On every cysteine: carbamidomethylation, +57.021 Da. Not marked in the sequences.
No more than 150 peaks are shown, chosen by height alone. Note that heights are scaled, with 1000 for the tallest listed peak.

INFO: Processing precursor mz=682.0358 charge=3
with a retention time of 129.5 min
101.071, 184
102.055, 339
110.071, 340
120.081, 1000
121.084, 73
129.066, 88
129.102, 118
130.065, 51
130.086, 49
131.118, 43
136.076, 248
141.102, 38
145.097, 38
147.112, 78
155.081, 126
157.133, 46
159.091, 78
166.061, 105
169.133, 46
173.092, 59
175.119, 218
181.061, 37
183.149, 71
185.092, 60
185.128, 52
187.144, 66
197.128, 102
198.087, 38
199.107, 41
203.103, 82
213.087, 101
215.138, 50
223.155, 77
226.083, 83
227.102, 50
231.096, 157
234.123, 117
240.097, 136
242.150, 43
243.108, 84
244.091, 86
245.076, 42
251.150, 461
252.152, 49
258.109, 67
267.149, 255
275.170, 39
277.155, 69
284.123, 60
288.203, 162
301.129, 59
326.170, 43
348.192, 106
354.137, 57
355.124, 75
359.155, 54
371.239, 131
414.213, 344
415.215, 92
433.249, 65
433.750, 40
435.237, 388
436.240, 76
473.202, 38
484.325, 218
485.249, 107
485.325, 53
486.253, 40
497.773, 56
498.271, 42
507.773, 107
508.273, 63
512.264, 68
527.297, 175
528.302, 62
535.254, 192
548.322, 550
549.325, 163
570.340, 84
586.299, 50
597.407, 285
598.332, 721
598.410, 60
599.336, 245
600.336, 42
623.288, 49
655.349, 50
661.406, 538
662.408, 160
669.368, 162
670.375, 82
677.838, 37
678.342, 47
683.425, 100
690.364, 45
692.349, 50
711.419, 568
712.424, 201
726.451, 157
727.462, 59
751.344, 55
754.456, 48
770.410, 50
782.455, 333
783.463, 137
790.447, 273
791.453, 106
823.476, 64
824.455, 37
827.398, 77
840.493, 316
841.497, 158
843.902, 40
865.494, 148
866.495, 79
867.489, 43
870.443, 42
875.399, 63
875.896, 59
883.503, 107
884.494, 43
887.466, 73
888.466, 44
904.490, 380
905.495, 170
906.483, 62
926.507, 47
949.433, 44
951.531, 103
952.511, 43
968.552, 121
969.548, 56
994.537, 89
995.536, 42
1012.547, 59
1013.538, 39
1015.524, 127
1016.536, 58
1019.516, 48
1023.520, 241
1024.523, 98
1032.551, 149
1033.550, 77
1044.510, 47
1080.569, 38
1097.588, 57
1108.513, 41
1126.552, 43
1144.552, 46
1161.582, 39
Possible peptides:
- LHYLAIATEQNELIM(+15.99)LR (0.99)
Chemical formula: C91H150N24O27S
Source protein: AAEL008829-PA (AaeL_AAEL008829, A0A1S4FKP5)
Taxon: Aedes aegypti
Observed mass: 2043.086 Da
Annotated peaks:
  598.33 b5
  711.42 b6
  548.32 y4
  661.41 y5
  251.15 b2
  435.24 y3
  904.49 y7
  414.21 b3
  110.07 H immonium
  102.06 E immonium
  782.46 b7
  840.49 y7-CH4SO
  597.41 y5-CH4SO
  790.45 y6
  136.08 Y immonium
  599.34 b5 iso1
  175.12 y1
  484.33 y4-CH4SO
  712.42 b6 iso1
  101.07 Q immonium
  527.30 b4
  905.50 y7 iso1
  549.33 y4 iso1
  288.20 y2
  662.41 y5 iso1
  841.50 y7-CH4SO iso1
  231.10 internal-TE
  726.45 y6-CH4SO
  1032.55 y8
  865.49 b8-H2O
  783.46 b7 iso1
  240.10 internal-EQ-H2O
  371.24 y3-CH4SO
  1015.52 y8-NH3
  155.08 internal-AT-H2O
  968.55 y8-CH4SO
  507.77 y8-H2O++
  485.25 internal-HYLA
  883.50 b8
  348.19 internal-YLA
  791.45 y6 iso1
  213.09 internal-TE-H2O
  683.43 a6
  415.22 internal-IATE
  994.54 b9-H2O
  244.09 internal-NE
  243.11 internal-QN
  570.34 a5
  226.08 internal-NE-H2O
  203.10 internal-TE-CO
  866.50 b8-H2O iso1
  1033.55 y8 iso1
  223.16 a2
  436.24 y3 iso1
  887.47 y7-NH3
  277.16 internal-YL
  258.11 internal-EQ
  433.25 b8-H2O++
  508.27 y8-H2O++ iso1
  528.30 b4 iso1
  598.41 y5-CH4SO iso1
  301.13 internal-HY
  173.09 internal-AT
  1012.55 b9
  1016.54 y8-NH3 iso1
  1097.59 y9-CH4SO
  497.77 b9-H2O++
  969.55 y8-CH4SO iso1
  359.16 internal-TEQ
  485.33 y4-CH4SO iso1
  185.13 internal-LA
  692.35 b12++
  252.15 b2 iso1
  754.46 a7
  157.13 internal-LA-CO
  888.47 y7-NH3 iso1
  870.44 b15-NH3++
  995.54 b9-H2O iso1
  498.27 b9-H2O++ iso1
  600.34 b5 iso2
  433.75 b8-H2O++ iso1
  486.25 internal-HYLA iso1
  1161.58 y9
  145.10 internal-AT-CO

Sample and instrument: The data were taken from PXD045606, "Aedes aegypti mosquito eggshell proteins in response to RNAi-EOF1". The sample under study is from Aedes aegypti aegypti. Conditions of this sample: material: eggshell from mature ovarian follicles; extract: 6 M guanidine hydrochloride extraction, gel band; time: 4 days after blood meal. Protein cleavage by trypsin. Spectra were acquired on Q Exactive Plus.